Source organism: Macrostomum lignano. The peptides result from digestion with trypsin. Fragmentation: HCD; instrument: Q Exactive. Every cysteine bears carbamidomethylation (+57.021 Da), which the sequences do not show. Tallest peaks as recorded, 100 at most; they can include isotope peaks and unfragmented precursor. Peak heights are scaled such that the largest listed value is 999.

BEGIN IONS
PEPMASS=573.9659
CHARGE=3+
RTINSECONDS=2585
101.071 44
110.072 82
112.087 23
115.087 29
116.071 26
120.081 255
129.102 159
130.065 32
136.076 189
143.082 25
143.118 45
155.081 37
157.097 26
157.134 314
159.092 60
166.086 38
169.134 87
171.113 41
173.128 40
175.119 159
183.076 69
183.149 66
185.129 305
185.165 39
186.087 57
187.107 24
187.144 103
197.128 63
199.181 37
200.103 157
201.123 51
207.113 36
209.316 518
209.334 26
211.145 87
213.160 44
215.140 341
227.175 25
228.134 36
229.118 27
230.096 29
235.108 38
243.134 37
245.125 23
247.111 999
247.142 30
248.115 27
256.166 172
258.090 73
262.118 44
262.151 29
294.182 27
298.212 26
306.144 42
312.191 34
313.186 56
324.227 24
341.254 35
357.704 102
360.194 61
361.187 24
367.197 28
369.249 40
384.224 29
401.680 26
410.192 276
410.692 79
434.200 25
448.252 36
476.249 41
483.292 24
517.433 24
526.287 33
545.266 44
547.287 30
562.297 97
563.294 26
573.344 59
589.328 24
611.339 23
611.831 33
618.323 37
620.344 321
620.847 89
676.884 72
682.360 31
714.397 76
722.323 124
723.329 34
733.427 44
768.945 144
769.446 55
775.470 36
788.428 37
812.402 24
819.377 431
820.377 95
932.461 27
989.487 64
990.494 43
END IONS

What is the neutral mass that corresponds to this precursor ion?
1718.876 Da, where the mass equals 3 times (m/z − 1.00728).

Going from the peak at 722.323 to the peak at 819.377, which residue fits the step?
Spacing 97.054 -> proline (P), residue mass 97.053.

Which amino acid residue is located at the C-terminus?
R (arginine).

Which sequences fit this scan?
AQIAAYLGLPCNSVSR (secure)

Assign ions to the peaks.
819.377 is y7, 410.192 is y7 2+, 136.076 is immonium Y, 256.166 is int. IAA, 175.119 is y1, 200.103 is b2, 722.323 is y6, 562.297 is y5, 820.377 is y7 13C, 410.692 is y7 2+ 13C, 183.076 is b2-NH3, 989.487 is y9, 313.186 is b3, 545.266 is y5-NH3, 101.071 is immonium Q, 990.494 is y9 13C, 306.144 is int. AAY, 788.428 is b8, 618.323 is b6, 448.252 is y4, 723.329 is y6 13C, 384.224 is b4, 262.151 is y2, 367.197 is b4-NH3, 932.461 is y8, 401.680 is y7-NH3 2+, 112.087 is immonium R-NH3, 245.125 is y2-NH3

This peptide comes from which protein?
Ldh_1_C domain-containing protein (A0A1I8F264), residues 171 to 186 (not unique: other genes encoding it, 2).

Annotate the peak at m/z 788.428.
The ion observed at m/z 788.428 is b8. It represents the first 8 residues (AQIAAYLG), charge 1+.